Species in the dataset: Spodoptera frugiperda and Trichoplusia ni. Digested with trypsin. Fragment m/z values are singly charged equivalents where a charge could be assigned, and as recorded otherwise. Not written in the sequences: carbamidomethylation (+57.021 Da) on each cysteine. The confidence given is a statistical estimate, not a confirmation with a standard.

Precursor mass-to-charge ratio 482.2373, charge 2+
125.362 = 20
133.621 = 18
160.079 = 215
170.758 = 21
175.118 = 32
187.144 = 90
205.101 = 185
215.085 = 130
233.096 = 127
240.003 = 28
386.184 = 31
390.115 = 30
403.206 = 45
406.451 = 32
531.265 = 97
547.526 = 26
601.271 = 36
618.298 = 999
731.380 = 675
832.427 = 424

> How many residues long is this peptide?
Length: 8 residues.

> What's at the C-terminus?
Arginine [R].

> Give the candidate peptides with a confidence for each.
MTISQNNR [very strong]

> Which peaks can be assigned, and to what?
175.118 = y1; 205.101 = a2; 215.085 = b2-H2O; 233.096 = b2; 386.184 = y3-NH3; 403.206 = y3; 531.265 = y4; 601.271 = y5-NH3; 618.298 = y5; 731.380 = y6; 832.427 = y7

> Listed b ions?
b2.

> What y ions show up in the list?
y1, y3, y4, y5, y6 and y7.

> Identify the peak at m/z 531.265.
mz=531.265; ion=y4; description=the last 4 residues (QNNR), charge 1+

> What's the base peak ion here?
m/z 618.298 is y5: the last 5 residues (SQNNR), charge 1+.